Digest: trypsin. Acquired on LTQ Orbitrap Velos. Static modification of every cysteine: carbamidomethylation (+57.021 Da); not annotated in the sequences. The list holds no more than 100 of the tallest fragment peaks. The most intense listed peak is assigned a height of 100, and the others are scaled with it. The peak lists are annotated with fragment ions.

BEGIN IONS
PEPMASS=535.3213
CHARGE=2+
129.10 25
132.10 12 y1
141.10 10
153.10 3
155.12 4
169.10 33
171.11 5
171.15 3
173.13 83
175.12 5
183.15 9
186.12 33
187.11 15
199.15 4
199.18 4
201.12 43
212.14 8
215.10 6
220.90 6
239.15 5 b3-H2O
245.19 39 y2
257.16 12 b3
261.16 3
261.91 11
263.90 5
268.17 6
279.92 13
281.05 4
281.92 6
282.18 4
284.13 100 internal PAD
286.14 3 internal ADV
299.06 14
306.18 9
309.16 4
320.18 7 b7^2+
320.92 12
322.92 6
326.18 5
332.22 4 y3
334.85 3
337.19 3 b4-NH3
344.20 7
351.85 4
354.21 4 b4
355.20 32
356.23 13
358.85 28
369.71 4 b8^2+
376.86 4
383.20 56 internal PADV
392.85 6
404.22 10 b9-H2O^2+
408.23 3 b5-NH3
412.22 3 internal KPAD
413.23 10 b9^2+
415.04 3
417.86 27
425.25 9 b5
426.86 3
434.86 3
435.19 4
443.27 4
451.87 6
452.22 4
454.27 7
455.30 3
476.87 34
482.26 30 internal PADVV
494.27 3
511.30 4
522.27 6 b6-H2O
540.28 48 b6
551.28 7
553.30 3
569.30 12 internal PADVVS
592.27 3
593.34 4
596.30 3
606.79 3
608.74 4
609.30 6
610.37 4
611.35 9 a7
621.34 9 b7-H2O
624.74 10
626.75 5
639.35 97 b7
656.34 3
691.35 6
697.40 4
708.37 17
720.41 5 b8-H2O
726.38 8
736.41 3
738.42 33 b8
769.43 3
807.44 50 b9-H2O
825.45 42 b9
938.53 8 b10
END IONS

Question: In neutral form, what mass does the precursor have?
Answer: Multiplying (m/z − 1.00728) by 2 gives a neutral mass of 1068.628 Da.

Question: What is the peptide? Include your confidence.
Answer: AGKPADVVSLL
Match probability: 0.99

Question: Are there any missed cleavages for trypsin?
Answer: No, none.